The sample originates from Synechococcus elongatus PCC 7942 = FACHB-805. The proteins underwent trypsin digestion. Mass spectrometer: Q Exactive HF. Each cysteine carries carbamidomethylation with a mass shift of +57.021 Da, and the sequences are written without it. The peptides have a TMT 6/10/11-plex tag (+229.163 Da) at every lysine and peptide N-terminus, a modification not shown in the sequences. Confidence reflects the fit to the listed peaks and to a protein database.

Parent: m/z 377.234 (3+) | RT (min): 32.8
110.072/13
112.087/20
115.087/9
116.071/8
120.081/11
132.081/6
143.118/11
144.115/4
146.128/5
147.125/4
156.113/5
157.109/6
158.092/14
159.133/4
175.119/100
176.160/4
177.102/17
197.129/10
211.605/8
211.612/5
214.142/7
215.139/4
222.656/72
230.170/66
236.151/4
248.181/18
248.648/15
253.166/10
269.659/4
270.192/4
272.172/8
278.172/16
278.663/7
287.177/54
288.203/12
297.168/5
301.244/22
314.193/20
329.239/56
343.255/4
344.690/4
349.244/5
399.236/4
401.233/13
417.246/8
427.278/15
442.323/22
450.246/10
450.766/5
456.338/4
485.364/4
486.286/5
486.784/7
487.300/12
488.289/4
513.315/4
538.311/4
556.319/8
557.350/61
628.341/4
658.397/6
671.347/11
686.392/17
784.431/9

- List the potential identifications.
  VLDELRR
Confidence: 99%

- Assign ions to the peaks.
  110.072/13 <unassigned>
112.087/20 <imm(R-NH3)>
115.087/9 <unassigned>
116.071/8 <unassigned>
120.081/11 <unassigned>
132.081/6 <unassigned>
143.118/11 <unassigned>
144.115/4 <unassigned>
146.128/5 <unassigned>
147.125/4 <unassigned>
156.113/5 <unassigned>
157.109/6 <y1-H2O>
158.092/14 <y1-NH3>
159.133/4 <unassigned>
175.119/100 <y1>
176.160/4 <unassigned>
177.102/17 <unassigned>
197.129/10 <unassigned>
211.605/8 <unassigned>
211.612/5 <unassigned>
214.142/7 <y3-NH3++>
215.139/4 <unassigned>
222.656/72 <y3++>
230.170/66 <cleaved tag>
236.151/4 <unassigned>
248.181/18 <unassigned>
248.648/15 <unassigned>
253.166/10 <unassigned>
269.659/4 <unassigned>
270.192/4 <int. LR>
272.172/8 <unassigned>
278.172/16 <y4-H2O++>
278.663/7 <y4-NH3++>
287.177/54 <y4++>
288.203/12 <unassigned>
297.168/5 <unassigned>
301.244/22 <a1>
314.193/20 <y2-NH3>
329.239/56 <b1>
343.255/4 <unassigned>
344.690/4 <y5++>
349.244/5 <unassigned>
399.236/4 <int. ELR>
401.233/13 <y6++>
417.246/8 <unassigned>
427.278/15 <y3-NH3>
442.323/22 <b2>
450.246/10 <unassigned>
450.766/5 <unassigned>
456.338/4 <unassigned>
485.364/4 <unassigned>
486.286/5 <unassigned>
486.784/7 <unassigned>
487.300/12 <unassigned>
488.289/4 <unassigned>
513.315/4 <unassigned>
538.311/4 <unassigned>
556.319/8 <y4-NH3>
557.350/61 <b3>
628.341/4 <unassigned>
658.397/6 <a4>
671.347/11 <y5-NH3>
686.392/17 <b4>
784.431/9 <y6-NH3>

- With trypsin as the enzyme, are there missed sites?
  The chain stayed uncut after R6, which makes 1.

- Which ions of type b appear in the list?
  b1, b2, b3 and b4.

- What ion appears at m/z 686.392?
  It is b4 at m/z 686.392: the first 4 residues (VLDE), charge 1+.